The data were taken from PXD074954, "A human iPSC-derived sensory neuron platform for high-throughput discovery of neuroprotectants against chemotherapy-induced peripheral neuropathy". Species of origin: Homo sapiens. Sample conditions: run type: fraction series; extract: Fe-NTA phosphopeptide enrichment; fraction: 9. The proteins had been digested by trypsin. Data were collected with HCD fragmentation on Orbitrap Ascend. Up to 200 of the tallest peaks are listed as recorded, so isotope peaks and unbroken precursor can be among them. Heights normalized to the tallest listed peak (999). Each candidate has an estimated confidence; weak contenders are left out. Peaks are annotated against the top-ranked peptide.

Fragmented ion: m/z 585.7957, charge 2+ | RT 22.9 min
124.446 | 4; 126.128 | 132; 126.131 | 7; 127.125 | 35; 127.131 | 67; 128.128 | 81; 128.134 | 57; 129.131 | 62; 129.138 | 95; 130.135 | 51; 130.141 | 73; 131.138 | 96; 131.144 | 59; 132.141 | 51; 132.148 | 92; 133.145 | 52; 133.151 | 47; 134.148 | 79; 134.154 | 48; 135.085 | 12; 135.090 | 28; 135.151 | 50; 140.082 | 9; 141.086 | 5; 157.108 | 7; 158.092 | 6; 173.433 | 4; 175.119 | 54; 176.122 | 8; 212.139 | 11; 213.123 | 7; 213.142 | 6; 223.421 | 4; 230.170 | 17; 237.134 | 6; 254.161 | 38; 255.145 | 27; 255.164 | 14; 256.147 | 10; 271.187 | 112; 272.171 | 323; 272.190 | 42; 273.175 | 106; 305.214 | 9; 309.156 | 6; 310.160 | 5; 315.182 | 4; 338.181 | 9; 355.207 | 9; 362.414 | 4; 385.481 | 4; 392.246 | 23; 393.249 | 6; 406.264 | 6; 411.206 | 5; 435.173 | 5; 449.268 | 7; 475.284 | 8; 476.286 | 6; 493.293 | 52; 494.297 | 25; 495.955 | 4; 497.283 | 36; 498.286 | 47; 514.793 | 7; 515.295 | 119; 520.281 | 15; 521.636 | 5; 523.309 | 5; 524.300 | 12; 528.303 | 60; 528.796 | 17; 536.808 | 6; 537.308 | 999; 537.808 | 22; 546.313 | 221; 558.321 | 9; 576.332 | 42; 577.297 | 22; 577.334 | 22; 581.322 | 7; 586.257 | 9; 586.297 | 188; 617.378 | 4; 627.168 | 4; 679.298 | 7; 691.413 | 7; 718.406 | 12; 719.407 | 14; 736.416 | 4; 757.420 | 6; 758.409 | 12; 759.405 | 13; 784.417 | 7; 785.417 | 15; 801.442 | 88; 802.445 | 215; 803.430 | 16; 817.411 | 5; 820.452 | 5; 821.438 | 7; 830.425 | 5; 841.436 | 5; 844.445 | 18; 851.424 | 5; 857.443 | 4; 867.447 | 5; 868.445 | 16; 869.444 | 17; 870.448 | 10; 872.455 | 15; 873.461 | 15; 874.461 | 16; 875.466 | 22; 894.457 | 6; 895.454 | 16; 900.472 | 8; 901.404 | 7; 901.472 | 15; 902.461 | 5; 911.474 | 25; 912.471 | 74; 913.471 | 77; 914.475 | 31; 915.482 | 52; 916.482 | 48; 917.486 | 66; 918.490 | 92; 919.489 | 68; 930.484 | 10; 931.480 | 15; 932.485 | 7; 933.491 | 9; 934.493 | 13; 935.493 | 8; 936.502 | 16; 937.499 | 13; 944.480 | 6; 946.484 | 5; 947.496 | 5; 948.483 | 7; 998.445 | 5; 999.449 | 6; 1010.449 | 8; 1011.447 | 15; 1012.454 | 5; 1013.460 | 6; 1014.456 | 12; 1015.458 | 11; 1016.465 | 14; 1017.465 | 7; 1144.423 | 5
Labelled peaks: reporter at 126.128 | reporter at 126.131 | reporter at 127.125 | reporter at 127.131 | reporter at 128.128 | reporter at 128.134 | reporter at 129.131 | reporter at 129.138 | reporter at 130.135 | reporter at 130.141 | reporter at 131.138 | reporter at 131.144 | reporter at 132.141 | reporter at 132.148 | reporter at 133.145 | reporter at 133.151 | reporter at 134.148 | reporter at 134.154 | reporter at 135.151 | y1-H2O at 157.108 | y1-NH3 at 158.092 | y1 at 175.119 | y1 13C at 176.122 | y2-H2O at 254.161 | y2-NH3 at 255.145 | y2-H2O 13C at 255.164 | y2-NH3 13C at 256.147 | y2 at 272.171 | y2 13C at 273.175 | intact tag at 305.214 | y3-H3PO4 at 355.207 | b1 at 392.246 | b1 13C at 393.249 | y3-H2O at 435.173 | b2-H2O at 475.284 | b2 at 493.293 | b2 13C at 494.297 | prec-H3PO4^2 at 536.808 | b4 at 718.406 | b5-H3PO4 at 801.442
Ranking:
#1 [+304.2071]-STPQT[+79.9663]PR (very strong, 98%)
Elemental formula: C40[13C]7H81N12[15N]2O18P
Monoisotopic mass: 1169.5766 Da
Error: +0.2 ppm
Protein match: GAS2-like protein 1 (GAS2L1, Q99501)
Residues: 470-476
Neutral mass: 1169.577 Da